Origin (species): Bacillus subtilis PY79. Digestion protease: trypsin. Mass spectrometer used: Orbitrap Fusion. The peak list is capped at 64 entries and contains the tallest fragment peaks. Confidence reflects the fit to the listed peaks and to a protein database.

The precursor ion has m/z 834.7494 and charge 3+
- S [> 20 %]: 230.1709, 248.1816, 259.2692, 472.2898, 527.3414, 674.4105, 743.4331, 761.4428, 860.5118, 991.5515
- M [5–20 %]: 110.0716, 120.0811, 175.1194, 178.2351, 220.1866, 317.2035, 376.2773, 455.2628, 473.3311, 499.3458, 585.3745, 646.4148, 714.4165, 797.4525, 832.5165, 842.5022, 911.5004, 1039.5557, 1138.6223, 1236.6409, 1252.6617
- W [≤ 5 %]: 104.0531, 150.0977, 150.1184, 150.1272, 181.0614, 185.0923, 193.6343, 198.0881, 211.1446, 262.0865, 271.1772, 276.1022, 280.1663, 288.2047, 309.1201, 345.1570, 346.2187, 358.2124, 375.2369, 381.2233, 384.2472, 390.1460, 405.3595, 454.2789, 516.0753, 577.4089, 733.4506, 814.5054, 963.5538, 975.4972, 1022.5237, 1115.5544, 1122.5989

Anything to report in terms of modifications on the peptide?
Yes, namely a TMT 6/10/11-plex tag on the N-terminus, oxidation on M10 and oxidation on M13.

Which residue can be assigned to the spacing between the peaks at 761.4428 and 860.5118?
The gap is 99.0690, which matches valine (V), residue mass 99.0684.

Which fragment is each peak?
* 175.1194 = y1
* 288.2047 = y2
* 375.2369 = y3
* 472.2898 = y4
* 585.3745 = y5
* 714.4165 = y6
* 975.4972 = y8
* 317.2035 = b1
* 527.3414 = b3
* 674.4105 = b4
* 761.4428 = b5
* 860.5118 = b6
* 991.5515 = b7
* 1138.6223 = b8
* 1252.6617 = b9
* 271.1772 = y2-NH3
* 358.2124 = y3-NH3
* 454.2789 = y4-H2O
* 455.2628 = y4-NH3
* 797.4525 = y7-CH4SO
* 911.5004 = y8-CH4SO
* 1039.5557 = y9-CH4SO
* 743.4331 = b5-H2O
* 842.5022 = b6-H2O
* 499.3458 = a3
* 646.4148 = a4
* 733.4506 = a5
* 832.5165 = a6
* 963.5538 = a7
* 185.0923 = int. PS
* 211.1446 = int. PL
* 262.0865 = int. NM[+15.9949]
* 276.1022 = int. M[+15.9949]Q
* 390.1460 = int. NM[+15.9949]Q
* 104.0531 = imm(M)
* 120.0811 = imm(F)
* 230.1709 = cleaved tag

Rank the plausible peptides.
1) [+229.1629]-SPLFSVMFNM[+15.9949]QNM[+15.9949]EIPSLR	confident